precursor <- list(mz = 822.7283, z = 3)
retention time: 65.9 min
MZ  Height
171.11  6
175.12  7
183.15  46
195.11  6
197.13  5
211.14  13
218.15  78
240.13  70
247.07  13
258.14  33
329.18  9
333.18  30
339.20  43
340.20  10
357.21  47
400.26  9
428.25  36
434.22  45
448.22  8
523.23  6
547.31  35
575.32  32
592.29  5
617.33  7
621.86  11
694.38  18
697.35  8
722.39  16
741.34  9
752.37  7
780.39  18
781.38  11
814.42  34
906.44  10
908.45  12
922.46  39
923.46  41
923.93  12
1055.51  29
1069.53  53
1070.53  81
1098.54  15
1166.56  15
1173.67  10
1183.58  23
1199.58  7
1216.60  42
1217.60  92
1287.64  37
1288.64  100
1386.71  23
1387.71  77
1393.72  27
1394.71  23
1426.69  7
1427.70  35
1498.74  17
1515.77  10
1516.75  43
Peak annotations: 617.33 y5; 780.39 y6 +Y; 908.45 y7 +Q; 1055.51 y8 +F; 1183.58 y9 +Q; 592.29 y9++; 1393.72 y11 +PI; 697.35 y11++; 357.21 y3-NH3; 1166.56 y9-NH3
Top hit: MTQNDNQLQPIQFQYQDNIK (good)
Mods: none | Calculated mass: 2465.1645 Da | Error: -0.6 ppm | Cleavages seen: 6 of 19 | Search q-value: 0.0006 | Protein match: Chromosome-associated kinesin KIF4 (Kif4, P33174) | Neutral mass: 2465.163 Da

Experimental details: The sample comes from Mus musculus. Experimental condition: material: nuclear extract; extract: GFP-trap immunoprecipitate. Proteins were proteolysed with trypsin. Note that the data were acquired on Q Exactive HF-X with HCD fragmentation.